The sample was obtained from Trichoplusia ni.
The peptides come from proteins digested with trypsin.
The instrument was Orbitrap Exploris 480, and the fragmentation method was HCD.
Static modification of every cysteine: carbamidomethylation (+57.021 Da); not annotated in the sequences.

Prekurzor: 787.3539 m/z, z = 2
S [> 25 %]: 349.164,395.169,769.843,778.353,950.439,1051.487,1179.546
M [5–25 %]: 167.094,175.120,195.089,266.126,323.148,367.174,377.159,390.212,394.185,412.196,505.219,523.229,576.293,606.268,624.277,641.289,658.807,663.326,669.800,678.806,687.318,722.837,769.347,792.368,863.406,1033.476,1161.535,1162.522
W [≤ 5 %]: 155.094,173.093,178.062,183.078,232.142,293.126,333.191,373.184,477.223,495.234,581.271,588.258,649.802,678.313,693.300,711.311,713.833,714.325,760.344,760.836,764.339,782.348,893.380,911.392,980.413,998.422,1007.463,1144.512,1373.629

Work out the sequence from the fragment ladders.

The precursor has m/z 787.3539 and charge 2+, which gives a neutral mass of 1572.693 Da.

Here is the y series, read from the C-terminus and starting from water plus a proton (19.018):
y1 175.120: +156.102 = R
y2 232.142: +57.022 = G
y3 333.191: +101.049 = T
y4 390.212: +57.021 = G
y5 576.293: +186.081 = W
y6 663.326: +87.033 = S
y7 792.368: +129.042 = E
y8 863.406: +71.038 = A
y9 950.439: +87.033 = S
y10 1051.487: +101.048 = T
y11 1179.546: +128.059 = Q
y13 1373.629: +194.083 = a mass that would fit G + H
Subtracting the last y ion from MH+: 200.07 = a mass that would fit A + E

b ladder as read from the N-terminus, with a proton (1.007) as the base:
b? 395.169: +394.162 = a gap, not read here
b? 523.229: +128.060 = Q
b? 624.277: +101.048 = T
b? 711.311: +87.034 = S
b? 782.348: +71.037 = A
b? 911.392: +129.044 = E
b? 998.422: +87.030 = S

Result: [gap 200.07][gap 194.083]QTSAESWGTGR, incomplete where a mass is shown.

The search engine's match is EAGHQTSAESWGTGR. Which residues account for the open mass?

200.07 = EA (calculated 200.080)
194.083 = GH (calculated 194.080)
The whole peptide comes to 1572.692 Da, against 1572.693 measured.

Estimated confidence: very strong, 99%
Ion assignments:
int(GH-CO)	167.094
a2	173.093
y1	175.120
b2-H2O	183.078
int(GH)	195.089
y2	232.142
int(HQ)	266.126
int(GHQ)	323.148
y3	333.191
a4	367.174
y4-NH3	373.184
b4-H2O	377.159
y4	390.212
int(AGHQ)	394.185
b4	395.169
a5	495.234
b5-H2O	505.219
b5	523.229
y5	576.293
y11-H2O 2+	581.271
b6-H2O	606.268
b6	624.277
y12-H2O 2+	649.802
y12 2+	658.807
y6	663.326
y13-H2O 2+	678.313
y13-NH3 2+	678.806
y13 2+	687.318
b7-H2O	693.300
b7	711.311
y14-H2O 2+	713.833
y14-NH3 2+	714.325
y14 2+	722.837
b8-H2O	764.339
precursor-H2O 2+	778.353
b8	782.348
y7	792.368
y8	863.406
b9-H2O	893.380
b9	911.392
y9	950.439
b10-H2O	980.413
b10	998.422
y10-H2O	1033.476
y10	1051.487
y11-H2O	1161.535
y11-NH3	1162.522
y11	1179.546
y13	1373.629